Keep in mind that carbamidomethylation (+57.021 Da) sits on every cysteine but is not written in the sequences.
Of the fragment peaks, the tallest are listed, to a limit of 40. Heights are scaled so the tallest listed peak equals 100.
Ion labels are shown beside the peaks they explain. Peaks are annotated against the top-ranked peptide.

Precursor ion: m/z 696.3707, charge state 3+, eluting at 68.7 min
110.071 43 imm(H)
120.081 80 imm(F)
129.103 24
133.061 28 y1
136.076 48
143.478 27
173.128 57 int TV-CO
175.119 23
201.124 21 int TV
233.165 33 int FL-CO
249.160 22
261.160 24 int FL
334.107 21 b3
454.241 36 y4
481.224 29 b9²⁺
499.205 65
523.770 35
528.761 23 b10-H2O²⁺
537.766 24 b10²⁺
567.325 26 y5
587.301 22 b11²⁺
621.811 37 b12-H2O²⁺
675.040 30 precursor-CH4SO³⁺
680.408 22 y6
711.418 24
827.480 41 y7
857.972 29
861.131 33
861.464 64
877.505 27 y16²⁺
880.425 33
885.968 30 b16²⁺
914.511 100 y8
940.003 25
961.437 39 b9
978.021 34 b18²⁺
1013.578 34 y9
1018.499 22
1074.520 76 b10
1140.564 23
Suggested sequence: M[Oxidation]GETVRPSSIVSFLLHIAN
Estimated confidence: 99%
Other contenders: none
Modified residues: oxidation on M1; Calculated mass: 2086.0881 Da; Matched intensity: 65%; Cleavages seen: 10 of 18; Organism: Caenorhabditis elegans

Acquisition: Sample species: Caenorhabditis elegans. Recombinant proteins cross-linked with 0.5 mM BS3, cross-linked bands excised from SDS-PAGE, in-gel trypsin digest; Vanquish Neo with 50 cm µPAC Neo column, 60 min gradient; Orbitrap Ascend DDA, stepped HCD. The sample: treatment: BS3 cross-linking; dose: 0.5 mM BS3; extract: in-gel trypsin digest of cross-linked bands. Proteolysis: trypsin. The spectra were recorded on Orbitrap Ascend.